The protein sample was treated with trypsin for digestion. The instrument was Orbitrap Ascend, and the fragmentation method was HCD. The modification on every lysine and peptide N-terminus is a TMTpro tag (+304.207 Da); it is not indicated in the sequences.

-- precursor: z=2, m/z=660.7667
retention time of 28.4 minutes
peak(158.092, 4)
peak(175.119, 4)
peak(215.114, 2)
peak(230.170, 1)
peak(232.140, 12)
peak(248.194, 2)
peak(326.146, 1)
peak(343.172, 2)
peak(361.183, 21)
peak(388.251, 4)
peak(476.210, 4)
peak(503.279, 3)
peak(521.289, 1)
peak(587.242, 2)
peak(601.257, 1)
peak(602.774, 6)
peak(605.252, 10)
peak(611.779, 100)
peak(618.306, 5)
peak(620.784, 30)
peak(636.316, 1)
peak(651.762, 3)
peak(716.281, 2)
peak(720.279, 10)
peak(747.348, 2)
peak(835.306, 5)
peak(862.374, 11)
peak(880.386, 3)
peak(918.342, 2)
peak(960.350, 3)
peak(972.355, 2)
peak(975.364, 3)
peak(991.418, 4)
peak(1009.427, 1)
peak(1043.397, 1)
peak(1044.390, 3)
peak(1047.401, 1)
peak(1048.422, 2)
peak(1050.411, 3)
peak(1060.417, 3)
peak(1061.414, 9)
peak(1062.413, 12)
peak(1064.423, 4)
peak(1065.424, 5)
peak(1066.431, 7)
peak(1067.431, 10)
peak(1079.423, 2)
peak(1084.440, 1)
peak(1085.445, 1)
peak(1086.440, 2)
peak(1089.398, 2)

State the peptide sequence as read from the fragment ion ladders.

The precursor ion (m/z 660.7667, charge 2+) has a neutral mass of 1319.519 Da.

y series, C-terminal residue first, counted from water plus a proton (19.018):
y1 175.119: +156.101 = R
y2 232.140: +57.021 = G
y3 361.183: +129.043 = E
y4 476.210: +115.027 = D
y5 605.252: +129.042 = E
y6 720.279: +115.027 = D
y7 835.306: +115.027 = D
From the last y ion to the intact peptide (MH+): 485.22 = T(+79.97) with the terminal +304.21

The b ions, taken from the N-terminus, build up from a proton (1.007):
b(n) 601.257: +600.250 = a gap, left open
b(n) 716.281: +115.024 = D
b(n) 960.350: +244.069 = a gap that fits D + E, or M(+15.99) + P (order open)
b(n) 1089.398: +129.048 = E
How far from the last b ion to MH+ minus water? 213.12 = a gap that fits G + R, or N + V (order open)

Sequence matched: T(ph)DDEDEGR (theoretical mass 1319.520 Da).

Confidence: confident
Ions assigned:
- 175.119: y1
- 232.140: y2
- 361.183: y3
- 476.210: y4
- 605.252: y5
- 720.279: y6
- 835.306: y7
- 601.257: b2
- 716.281: b3
- 960.350: b5
- 1089.398: b6
- 158.092: y1-NH3
- 215.114: y2-NH3
- 343.172: y3-H2O
- 587.242: y5-H2O
- 503.279: b2-H3PO4
- 618.306: b3-H3PO4
- 747.348: b4-H3PO4
- 862.374: b5-H3PO4
- 991.418: b6-H3PO4
- 611.779: parent-H3PO4++
- 651.762: parent-H2O++